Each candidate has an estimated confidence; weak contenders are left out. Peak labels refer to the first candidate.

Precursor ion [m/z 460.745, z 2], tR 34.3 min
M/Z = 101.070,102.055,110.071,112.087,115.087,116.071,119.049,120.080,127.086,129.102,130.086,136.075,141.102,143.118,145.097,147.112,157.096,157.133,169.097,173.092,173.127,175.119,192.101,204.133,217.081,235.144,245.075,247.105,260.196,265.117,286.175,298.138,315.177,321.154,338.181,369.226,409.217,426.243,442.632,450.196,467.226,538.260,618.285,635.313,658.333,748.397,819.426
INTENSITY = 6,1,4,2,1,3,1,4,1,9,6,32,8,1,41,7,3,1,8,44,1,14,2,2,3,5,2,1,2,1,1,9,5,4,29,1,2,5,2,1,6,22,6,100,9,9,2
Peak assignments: 175.119 = y1 +R | 338.181 = y2 +Y | 467.226 = y3 +E | 538.260 = y4 +A | 635.313 = y5 +P | 748.397 = y6 +L | 819.426 = y7 +A | 173.092 = b2 +TA | 286.175 = b3 +L | 321.154 = y2-NH3 | 450.196 = y3-NH3 | 618.285 = y5-NH3 | 145.097 = a2 | 141.102 = int. PA-CO | 169.097 = int. PA | 298.138 = int. PAE | 102.055 = immonium E | 112.087 = immonium R-NH3 | 136.075 = immonium Y
Sequence: TALPAEYR (0.99)
Calculated mass: 919.4763 Da | Backbone bonds with an ion: 7 of 7 | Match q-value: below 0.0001 | Protein match: DUF4468 domain-containing protein (HMPREF9195_01482, A0AA87TES8) | Protein positions: 57-64 | Residues the ladder does not order: none

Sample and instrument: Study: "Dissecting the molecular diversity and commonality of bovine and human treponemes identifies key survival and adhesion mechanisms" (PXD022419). Sample details: material: cell pellet. The peptides result from digestion with trypsin. Analysis was carried out on Q Exactive.